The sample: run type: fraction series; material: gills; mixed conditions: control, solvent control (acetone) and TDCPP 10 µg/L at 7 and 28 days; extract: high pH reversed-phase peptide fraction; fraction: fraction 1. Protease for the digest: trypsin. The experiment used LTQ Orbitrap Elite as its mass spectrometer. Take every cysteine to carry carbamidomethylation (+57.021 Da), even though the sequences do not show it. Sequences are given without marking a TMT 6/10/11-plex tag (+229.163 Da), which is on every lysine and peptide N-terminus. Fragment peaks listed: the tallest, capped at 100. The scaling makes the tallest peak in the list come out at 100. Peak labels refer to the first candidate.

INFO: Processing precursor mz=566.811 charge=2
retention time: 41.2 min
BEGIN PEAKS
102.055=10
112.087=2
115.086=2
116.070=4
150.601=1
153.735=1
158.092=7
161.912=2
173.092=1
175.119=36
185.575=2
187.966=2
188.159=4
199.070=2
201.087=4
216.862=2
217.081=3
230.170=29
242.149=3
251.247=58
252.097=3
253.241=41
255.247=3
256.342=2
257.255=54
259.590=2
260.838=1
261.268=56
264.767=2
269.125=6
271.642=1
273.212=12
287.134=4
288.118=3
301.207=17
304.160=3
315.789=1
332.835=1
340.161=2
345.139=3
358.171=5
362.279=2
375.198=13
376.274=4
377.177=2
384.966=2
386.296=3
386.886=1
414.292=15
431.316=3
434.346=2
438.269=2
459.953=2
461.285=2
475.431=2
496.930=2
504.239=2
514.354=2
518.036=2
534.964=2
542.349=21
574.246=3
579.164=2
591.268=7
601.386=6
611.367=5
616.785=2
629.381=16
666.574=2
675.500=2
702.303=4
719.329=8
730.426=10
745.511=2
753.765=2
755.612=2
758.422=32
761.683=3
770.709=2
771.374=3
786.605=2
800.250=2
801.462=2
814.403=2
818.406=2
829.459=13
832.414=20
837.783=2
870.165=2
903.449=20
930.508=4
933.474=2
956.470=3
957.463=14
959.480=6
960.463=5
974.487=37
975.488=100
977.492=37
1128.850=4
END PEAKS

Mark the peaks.
y1 175.12, y2 304.16, y3 375.20, y4 504.24, y5 591.27, y6 719.33, y7 832.41, b1 301.21, b2 414.29, b3 542.35, b4 629.38, b5 758.42, b6 829.46, y1-NH3 158.09, y2-NH3 287.13, y3-NH3 358.17, y5-NH3 574.25, y6-NH3 702.30, y7-H2O 814.40, b4-H2O 611.37, a1 273.21, a2 386.30, a3 514.35, a4 601.39, a5 730.43, a6 801.46, internal-SEA 288.12, internal-QSE 345.14, imm. E 102.06, imm. R-NH3 112.09, tag ion 230.17

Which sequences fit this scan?
ALQSEAER
Match probability: 0.99